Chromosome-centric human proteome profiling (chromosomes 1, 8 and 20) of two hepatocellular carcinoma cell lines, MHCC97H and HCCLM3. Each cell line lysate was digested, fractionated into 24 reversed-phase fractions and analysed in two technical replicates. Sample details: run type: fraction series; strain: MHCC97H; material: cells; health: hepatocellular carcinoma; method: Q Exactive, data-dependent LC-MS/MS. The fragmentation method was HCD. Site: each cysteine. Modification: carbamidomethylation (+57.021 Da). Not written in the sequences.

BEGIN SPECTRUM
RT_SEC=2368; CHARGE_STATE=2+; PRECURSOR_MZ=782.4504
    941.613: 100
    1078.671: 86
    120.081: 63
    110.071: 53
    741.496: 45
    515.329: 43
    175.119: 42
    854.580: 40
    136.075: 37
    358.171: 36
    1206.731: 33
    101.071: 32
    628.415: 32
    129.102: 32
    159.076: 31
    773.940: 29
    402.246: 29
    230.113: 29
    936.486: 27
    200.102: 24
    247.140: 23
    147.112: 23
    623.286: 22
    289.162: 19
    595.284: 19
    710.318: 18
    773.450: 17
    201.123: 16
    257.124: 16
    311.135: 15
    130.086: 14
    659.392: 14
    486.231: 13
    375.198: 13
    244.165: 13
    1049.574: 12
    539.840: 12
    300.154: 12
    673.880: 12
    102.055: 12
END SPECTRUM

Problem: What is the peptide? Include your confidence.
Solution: TGAQQHSILLLLNR (confidence 0.99)

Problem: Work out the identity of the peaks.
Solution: 101.071 -> Imm-Q | 110.071 -> Imm-H | 159.076 -> b(2) | 175.119 -> y(1) | 200.102 -> internal AQ | 201.123 -> internal SI | 230.113 -> b(3) | 257.124 -> internal QQ | 289.162 -> y(2) | 358.171 -> b(4) | 402.246 -> y(3) | 486.231 -> b(5) | 515.329 -> y(4) | 539.840 -> y(9)(2+) | 623.286 -> b(6) | 628.415 -> y(5) | 710.318 -> b(7) | 741.496 -> y(6) | 773.450 -> prec-H2O(2+) | 773.940 -> prec-NH3(2+) | 854.580 -> y(7) | 936.486 -> b(9) | 941.613 -> y(8) | 1049.574 -> b(10) | 1078.671 -> y(9) | 1206.731 -> y(10)